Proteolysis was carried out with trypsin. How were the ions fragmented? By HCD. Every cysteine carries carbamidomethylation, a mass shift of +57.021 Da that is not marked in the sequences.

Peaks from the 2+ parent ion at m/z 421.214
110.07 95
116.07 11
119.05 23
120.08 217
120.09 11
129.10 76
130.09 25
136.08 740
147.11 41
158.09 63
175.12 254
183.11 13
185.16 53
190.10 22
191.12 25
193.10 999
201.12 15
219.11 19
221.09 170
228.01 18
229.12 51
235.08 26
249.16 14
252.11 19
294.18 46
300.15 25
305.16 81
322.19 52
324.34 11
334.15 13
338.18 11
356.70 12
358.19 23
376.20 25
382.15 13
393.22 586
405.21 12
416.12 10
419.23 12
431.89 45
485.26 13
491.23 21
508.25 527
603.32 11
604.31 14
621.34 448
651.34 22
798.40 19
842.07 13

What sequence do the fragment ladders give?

From precursor m/z 421.214 and charge 2+, the neutral mass comes to 840.413 Da.

y-ion ladder, read starting at the C-terminus, from H2O plus a proton (19.018):
y1 175.12: +156.10 = R
y2 322.19: +147.07 = F
y3 393.22: +71.03 = A
y4 508.25: +115.03 = D
y5 621.34: +113.09 = L/I
Gap from the last y ion to MH+: 220.08 = possibly G + Y

Together the steps give [220.08]LDAFR, with each open stretch written as its mass. L stands for leucine or isoleucine, which have the same mass.

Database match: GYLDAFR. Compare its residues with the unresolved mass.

The gap of 220.08 is GY, calculated 220.085.
Total: 840.413 Da calculated, 840.413 Da from the precursor.

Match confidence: confident
Interpreted peaks: 193.10 (a2), 136.08 (imm. Y), 393.22 (y3), 508.25 (y4), 621.34 (y5), 175.12 (y1), 120.08 (imm. F), 221.09 (b2), 305.16 (y2-NH3), 158.09 (y1-NH3), 322.19 (y2), 229.12 (int(LD)), 376.20 (y3-NH3), 191.12 (int(AF-CO)), 300.15 (int(LDA)), 491.23 (y4-NH3), 219.11 (int(AF)), 201.12 (int(LD-CO)), 604.31 (y5-NH3), 603.32 (y5-H2O)